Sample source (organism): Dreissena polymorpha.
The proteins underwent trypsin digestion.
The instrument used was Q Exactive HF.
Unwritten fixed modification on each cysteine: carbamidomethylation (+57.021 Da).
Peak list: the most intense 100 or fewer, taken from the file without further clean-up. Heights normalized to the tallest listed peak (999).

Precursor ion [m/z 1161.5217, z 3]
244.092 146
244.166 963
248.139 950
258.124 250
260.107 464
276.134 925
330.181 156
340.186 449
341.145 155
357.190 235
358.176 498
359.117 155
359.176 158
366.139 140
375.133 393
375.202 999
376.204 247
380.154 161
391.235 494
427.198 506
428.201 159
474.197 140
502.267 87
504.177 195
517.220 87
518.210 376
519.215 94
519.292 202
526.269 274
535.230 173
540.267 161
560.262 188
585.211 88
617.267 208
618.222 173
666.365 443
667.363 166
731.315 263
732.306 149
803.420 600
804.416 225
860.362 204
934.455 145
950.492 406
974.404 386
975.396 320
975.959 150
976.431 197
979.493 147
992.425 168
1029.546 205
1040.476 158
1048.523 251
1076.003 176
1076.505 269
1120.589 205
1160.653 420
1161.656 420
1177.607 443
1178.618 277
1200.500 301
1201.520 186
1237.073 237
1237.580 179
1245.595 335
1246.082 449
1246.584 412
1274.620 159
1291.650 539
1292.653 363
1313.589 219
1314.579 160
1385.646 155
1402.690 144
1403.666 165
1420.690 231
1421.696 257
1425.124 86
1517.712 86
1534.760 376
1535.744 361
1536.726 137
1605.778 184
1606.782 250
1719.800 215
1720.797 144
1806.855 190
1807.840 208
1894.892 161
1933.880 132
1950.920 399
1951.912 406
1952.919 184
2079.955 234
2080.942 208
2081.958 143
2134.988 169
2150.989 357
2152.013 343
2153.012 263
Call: QFVCVDENPEIAEGSSNANEDGGLFHFQFPK, probability 99%
PTMs: only the fixed ones
Molecular formula: C153H220N40O52S
Calculated monoisotopic mass: 3481.5521 Da
Explained intensity: 63%
Bond coverage: 19 of 30
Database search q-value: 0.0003
Protein: Uncharacterized protein (DPMN_066041, A0A9D4BUP2)
Residues: 180-210
Taxon: Dreissena polymorpha
Precursor neutral mass: 3481.543 Da
Peak identities: int(EN) (244.092); y2 (244.166); a2 (248.139); b2-H2O (258.124); int(VC) (260.107); b2 (276.134); int(PEI) (340.186); int(ENP) (341.145); b3-H2O (357.190); b3-NH3 (358.176); int(DEN) (359.117); int(VCV) (359.176); int(CVD) (375.133); b3 (375.202); b3 13C (376.204); y3 (391.235); y4-NH3 (502.267); int(CVDE) (504.177); b4-H2O (517.220); b4-NH3 (518.210); b4-NH3 13C (519.215); y4 (519.292); b4 (535.230); int(PEIAE) (540.267); int(FHFQ) (560.262); b5-NH3 (617.267); y5 (666.365); y5 13C (667.363); b6-H2O (731.315); b6-NH3 (732.306); y6 (803.420); y6 13C (804.416); b7-H2O (860.362); y7 (950.492); b8-H2O (974.404); y18²⁺ (976.431); b8 (992.425); y20²⁺ (1076.505); y9 (1120.589); y10 (1177.607); y10 13C (1178.618); b10-H2O (1200.500); y23-H2O²⁺ (1237.073); y23-H2O²⁺ 13C (1237.580); y23²⁺ (1246.082); y23²⁺ 13C (1246.584); y11-H2O (1274.620); b11-H2O (1313.589); y12-H2O (1403.666); y12 (1421.696); y26²⁺ (1425.124); y13-H2O (1517.712); y13 (1535.744); y14 (1606.782); y17 (1894.892); y18-H2O (1933.880); y20-NH3 (2134.988)